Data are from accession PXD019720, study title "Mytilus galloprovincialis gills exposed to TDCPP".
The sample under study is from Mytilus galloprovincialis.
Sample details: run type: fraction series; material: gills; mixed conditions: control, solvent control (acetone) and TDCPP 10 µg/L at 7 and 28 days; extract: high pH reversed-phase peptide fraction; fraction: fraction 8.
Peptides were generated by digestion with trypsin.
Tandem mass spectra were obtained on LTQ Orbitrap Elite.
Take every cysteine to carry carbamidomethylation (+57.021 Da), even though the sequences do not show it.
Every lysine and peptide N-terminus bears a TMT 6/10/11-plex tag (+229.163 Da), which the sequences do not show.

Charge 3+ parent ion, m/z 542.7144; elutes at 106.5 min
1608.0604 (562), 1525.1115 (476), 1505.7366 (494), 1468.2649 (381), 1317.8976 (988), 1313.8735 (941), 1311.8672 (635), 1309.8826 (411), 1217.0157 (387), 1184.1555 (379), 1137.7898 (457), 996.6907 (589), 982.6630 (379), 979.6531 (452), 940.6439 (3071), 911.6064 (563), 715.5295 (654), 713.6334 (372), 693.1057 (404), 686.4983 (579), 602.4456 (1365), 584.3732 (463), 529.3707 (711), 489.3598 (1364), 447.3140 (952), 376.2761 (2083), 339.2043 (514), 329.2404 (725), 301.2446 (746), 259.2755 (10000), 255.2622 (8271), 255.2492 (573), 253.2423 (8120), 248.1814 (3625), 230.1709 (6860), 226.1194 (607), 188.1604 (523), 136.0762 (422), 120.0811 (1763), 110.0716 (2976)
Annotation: [(230.17, "cleaved tag"), (301.24, "a1"), (329.24, "b1"), (376.28, "y1"), (489.36, "y2"), (602.45, "y3"), (686.50, "b2"), (715.53, "y4"), (911.61, "b4"), (940.64, "y6"), (1137.79, "b6")]
Suggested sequence: VKPQIIIK (confident, 99%)
Modified residues: only the fixed ones | Elemental formula: C69[13C]12H143N14[15N]3O16 | Share of listed intensity explained: 28% | Observed mass: 1625.121 Da | Order not shown by the fragments: P3-Q4